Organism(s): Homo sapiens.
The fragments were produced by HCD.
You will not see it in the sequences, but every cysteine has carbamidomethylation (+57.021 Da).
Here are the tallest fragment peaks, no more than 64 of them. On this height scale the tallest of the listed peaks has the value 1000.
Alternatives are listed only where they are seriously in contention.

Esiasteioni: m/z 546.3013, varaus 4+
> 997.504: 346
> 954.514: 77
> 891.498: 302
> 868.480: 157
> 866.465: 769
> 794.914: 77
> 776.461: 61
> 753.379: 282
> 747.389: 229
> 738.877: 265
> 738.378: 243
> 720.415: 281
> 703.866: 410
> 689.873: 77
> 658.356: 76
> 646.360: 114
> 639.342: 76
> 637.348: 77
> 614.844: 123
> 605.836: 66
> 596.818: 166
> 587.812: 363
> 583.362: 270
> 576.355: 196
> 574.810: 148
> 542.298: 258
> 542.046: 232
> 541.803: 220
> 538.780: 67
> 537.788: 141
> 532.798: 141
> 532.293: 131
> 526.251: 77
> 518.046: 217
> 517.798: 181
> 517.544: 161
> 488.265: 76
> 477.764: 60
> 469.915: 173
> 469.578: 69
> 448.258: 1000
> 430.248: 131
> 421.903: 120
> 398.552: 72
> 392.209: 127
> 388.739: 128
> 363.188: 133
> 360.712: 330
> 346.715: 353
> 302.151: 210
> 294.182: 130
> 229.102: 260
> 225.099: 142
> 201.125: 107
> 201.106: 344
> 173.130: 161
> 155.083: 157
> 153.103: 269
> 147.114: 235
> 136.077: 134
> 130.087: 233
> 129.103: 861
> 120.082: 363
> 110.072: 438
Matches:
1. LEKVLHFSHTVDSLKPGFK | 90%
Theoretical neutral mass: 2181.1946 Da
Order taken from the database: L1-H6, H9-T10, P16-G17
Identified fragments:
* 147.114 = y1
* 294.182 = y2
* 448.258 = y4
* 576.355 = y5
* 776.461 = y7
* 388.739 = y7^2
* 891.498 = y8
* 614.844 = y11^2
* 658.356 = y12^2
* 488.265 = y13^3
* 477.764 = b8^2
* 596.818 = b10^2
* 646.360 = b11^2
* 703.866 = b12^2
* 469.578 = b12^3
* 747.389 = b13^2
* 129.103 = y1-H2O
* 130.087 = y1-NH3
* 430.248 = y4-H2O
* 605.836 = y11-H2O^2
* 537.788 = b9-NH3^2
* 587.812 = b10-H2O^2
* 637.348 = b11-H2O^2
* 738.378 = b13-H2O^2
* 738.877 = b13-NH3^2
* 794.914 = b14-H2O^2
* 541.803 = precursor-H2O^4
* 542.046 = precursor-NH3^4
* 155.083 = PG internal
* 173.130 = TV-CO internal
* 201.125 = TV internal
* 225.099 = SH internal
* 302.151 = PGF internal
* 110.072 = H immonium
* 120.082 = F immonium
* 542.298 = precursor-NH3^4 13C